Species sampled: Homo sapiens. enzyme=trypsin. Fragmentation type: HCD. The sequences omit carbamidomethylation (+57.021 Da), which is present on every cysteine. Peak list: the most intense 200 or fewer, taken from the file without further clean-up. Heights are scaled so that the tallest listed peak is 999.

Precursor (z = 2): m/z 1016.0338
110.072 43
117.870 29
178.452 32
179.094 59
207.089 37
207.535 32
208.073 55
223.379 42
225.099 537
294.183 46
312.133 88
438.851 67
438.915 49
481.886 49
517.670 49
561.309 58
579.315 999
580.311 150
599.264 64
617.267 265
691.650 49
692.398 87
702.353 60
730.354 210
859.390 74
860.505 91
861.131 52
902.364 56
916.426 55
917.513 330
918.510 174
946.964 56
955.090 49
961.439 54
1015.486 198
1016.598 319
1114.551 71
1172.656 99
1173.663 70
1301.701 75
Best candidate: SHSTGFIEGVVGPALPSTFK
Conf.: 0.99
Chemical formula: C93H143N23O28; Error: +2.8 ppm; Protein match: NUAK family SNF1-like kinase 1 (NUAK1, O60285); Position in protein: 411-430; Organism: Homo sapiens; Order not fixed by the main ion series: S1-H2, T4-F6, P13-A14, P16-T18, F19-K20
Matched peaks: y5 579.315, b2 225.099, y9 917.513, b6 617.267, b7 730.354, y9 iso1 918.510, y12 1172.656, y8 860.505, b3 312.133, y6 692.398, y13 1301.701, b8 859.390, b11 1114.551, y12 iso1 1173.663, b6-H2O 599.264, a7 702.353, y5-H2O 561.309, b9 916.426, y2 294.183, imm. H 110.072, b2-H2O 207.089